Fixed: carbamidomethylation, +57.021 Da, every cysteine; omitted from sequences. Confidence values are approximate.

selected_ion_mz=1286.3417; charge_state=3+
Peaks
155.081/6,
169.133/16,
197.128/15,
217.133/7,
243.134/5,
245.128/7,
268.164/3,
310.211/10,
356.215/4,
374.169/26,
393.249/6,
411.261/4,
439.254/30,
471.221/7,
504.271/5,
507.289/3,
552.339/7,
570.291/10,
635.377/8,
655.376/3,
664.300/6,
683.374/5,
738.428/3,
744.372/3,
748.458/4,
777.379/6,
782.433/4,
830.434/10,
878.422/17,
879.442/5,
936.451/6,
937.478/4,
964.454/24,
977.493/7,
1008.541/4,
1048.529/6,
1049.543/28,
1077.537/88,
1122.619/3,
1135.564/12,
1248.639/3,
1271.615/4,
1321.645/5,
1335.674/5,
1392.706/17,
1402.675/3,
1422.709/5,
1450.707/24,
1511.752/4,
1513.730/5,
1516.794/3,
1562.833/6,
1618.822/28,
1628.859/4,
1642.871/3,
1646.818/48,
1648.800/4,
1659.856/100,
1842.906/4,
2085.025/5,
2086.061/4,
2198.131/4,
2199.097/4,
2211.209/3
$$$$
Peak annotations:
504.27 → y4
664.30 → y5 +C
777.38 → y6 +L
878.42 → y7 +T
977.49 → y8 +V
1048.53 → y9 +A
1135.56 → y10 +S
1248.64 → y11 +L
1335.67 → y12 +S
1392.71 → y13 +G
1562.83 → y15 +GI
1659.86 → y16 +P
830.43 → y16^2+
2211.21 → y21
964.45 → b8
1077.54 → b9 +L
1321.65 → b11 +PF
1450.71 → b12 +E
1646.82 → b14 +PV
2198.13 → b19
936.45 → a8
1049.54 → a9
1422.71 → a12
1618.82 → a14
155.08 → internal-PG
169.13 → internal-PV-CO
197.13 → internal-PV
217.13 → internal-PF-CO
243.13 → internal-LE
245.13 → internal-PF
268.16 → internal-IPG
310.21 → internal-VLP
356.22 → internal-LEI
374.17 → internal-PFE
393.25 → internal-PVPV
439.25 → internal-PVLE
471.22 → internal-PFEP
552.34 → internal-PVLEI
570.29 → internal-PFEPV
635.38 → internal-PVPVLE
Proposed peptide: YGIRDEMVLPFEPVPVLEIPGIGSLSAVTLCDELK
Match confidence: 0.99
Mods: only the fixed ones
Formula: C175H282N40O53S2
Theoretical neutral mass: 3856.0042 Da
Bond coverage: 17 of 34

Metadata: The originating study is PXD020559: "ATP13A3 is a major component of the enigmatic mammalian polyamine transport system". The material is from Cricetulus griseus. The study asks why mutant Chinese hamster ovary cells (CHO-MG) take up less polyamine and resist the polyamine synthesis inhibitor MGBG. Label-free membrane proteomics compared four biological replicates each of wild-type CHO and CHO-MG cells, alongside genome sequencing and knockdown or complementation of ATP13A3. Protein digestion was performed with trypsin. Instrument = Q Exactive HF. Fragments with a clear isotope pattern were recalculated as singly charged ions.